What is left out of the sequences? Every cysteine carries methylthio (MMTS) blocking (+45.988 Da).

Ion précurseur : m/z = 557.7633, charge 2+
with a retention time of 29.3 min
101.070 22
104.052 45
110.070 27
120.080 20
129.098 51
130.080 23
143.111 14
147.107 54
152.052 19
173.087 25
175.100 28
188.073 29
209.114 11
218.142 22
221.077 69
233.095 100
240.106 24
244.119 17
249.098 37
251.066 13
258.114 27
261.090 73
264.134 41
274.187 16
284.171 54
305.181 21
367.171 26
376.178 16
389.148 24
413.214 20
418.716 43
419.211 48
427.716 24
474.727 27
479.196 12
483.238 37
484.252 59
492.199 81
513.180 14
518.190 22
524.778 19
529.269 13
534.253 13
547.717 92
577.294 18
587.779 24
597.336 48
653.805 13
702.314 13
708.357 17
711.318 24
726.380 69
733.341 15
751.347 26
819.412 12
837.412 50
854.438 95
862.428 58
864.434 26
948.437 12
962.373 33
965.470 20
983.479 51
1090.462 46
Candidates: {"MEQEIAEHK": "99%"}
Modifications: none; Elemental formula: C46H75N13O17S; Precursor mass error: -0.4 ppm; Intensity explained: 43%; Bonds covered: 7 of 8; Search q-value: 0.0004; Taxon: Heligmosomoides polygyrus; Precursor neutral mass: 1113.512 Da; Order not fixed by the main ion series: H8-K9
Peaks accounted for: y2 at 284.171, y3 at 413.214, y4 at 484.252, y5 at 597.336, y6 at 726.380, y7 at 854.438, y8 at 983.479, b2 at 261.090, b3 at 389.148, b4 at 518.190, b6 at 702.314, y7-17 at 837.412, y7-18^2+ at 418.716, y7-17^2+ at 419.211, y8-18 at 965.470, y8-18^2+ at 483.238, a2 at 233.095, imm. Q at 101.070, imm. M at 104.052, imm. H at 110.070

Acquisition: The sample was obtained from Heligmosomoides polygyrus bakeri. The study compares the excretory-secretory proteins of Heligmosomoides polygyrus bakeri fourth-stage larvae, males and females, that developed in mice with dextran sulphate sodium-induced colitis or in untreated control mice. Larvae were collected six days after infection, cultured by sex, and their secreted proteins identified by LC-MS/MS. Digestion: trypsin. For these measurements the instrument was LTQ Orbitrap Elite.